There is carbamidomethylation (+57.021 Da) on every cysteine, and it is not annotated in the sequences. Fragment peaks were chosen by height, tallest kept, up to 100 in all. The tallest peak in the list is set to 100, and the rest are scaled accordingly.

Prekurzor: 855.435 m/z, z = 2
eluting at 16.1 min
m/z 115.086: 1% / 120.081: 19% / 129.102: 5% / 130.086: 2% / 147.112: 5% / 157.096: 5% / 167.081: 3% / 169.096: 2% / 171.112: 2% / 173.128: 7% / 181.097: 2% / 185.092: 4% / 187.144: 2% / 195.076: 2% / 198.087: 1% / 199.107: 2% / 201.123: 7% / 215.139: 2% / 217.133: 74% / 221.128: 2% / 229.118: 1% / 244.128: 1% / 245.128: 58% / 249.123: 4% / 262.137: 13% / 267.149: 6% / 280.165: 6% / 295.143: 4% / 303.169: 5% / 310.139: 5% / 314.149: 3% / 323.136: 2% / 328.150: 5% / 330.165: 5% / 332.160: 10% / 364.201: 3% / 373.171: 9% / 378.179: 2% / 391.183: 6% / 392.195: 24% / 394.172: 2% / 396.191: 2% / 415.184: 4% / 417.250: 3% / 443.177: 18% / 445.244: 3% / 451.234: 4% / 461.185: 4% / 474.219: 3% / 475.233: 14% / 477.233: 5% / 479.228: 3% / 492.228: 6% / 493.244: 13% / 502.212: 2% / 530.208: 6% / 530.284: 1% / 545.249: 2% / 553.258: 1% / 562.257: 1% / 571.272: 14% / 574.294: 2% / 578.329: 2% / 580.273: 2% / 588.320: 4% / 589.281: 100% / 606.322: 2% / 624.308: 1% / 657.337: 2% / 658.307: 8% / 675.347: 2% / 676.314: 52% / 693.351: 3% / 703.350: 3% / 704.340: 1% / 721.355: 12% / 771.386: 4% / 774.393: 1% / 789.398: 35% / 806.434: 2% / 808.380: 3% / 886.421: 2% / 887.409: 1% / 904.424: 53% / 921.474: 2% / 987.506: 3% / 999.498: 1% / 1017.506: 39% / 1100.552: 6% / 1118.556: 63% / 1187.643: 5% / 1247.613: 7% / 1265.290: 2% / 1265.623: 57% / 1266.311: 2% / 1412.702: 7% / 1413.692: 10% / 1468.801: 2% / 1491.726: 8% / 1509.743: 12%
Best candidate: LSPFFTLDLSPTEDK
Match confidence: firm, 99%
Theoretical neutral mass: 1708.8560 Da; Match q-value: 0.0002; Precursor neutral mass: 1708.855 Da
Marked peaks: immonium F (120.08); y1-H2O (129.10); y1-NH3 (130.09); y1 (147.11); int SP-CO (157.10); int SP-H2O (167.08); int PT-CO (171.11); a2 (173.13); int PT-H2O (181.10); int SP (185.09); int TL-CO (187.14); int PT (199.11); b2 (201.12); int TL (215.14); int PF-CO (217.13); int FT-CO (221.13); int LD (229.12); y2-H2O (244.13); int PF (245.13); int FT (249.12); y2 (262.14); int FF-CO (267.15); b3-H2O (280.17); int FF (295.14); int PTE-H2O (310.14); int SPF-H2O (314.15); int PTE (328.15); int TLD (330.17); int SPF (332.16); y3-H2O (373.17); int FFT-H2O (378.18); y3 (391.18); int PFF (392.20); int FFT (396.19); int SPTE (415.18); a4 (417.25); int PTED (443.18); b4 (445.24); y4-H2O (474.22); int FTLD (477.23); int SPFF (479.23); y4 (492.23); int PFFT (493.24); y5-H2O (571.27); y5 (589.28); y11-H2O 2+ (624.31); y6-H2O (658.31); b6-H2O (675.35); y6 (676.31); int PFFTLD (721.36); y7-H2O (771.39); y7 (789.40); y8-H2O (886.42); y8 (904.42); b8 (921.47); y9-H2O (999.50); y9 (1017.51); y10-H2O (1100.55); y10 (1118.56); y11-H2O (1247.61); y11 (1265.62); y12 (1412.70); y13-H2O (1491.73); y13 (1509.74)

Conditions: Cleaved with trypsin. Data acquired on Orbitrap Fusion Lumos.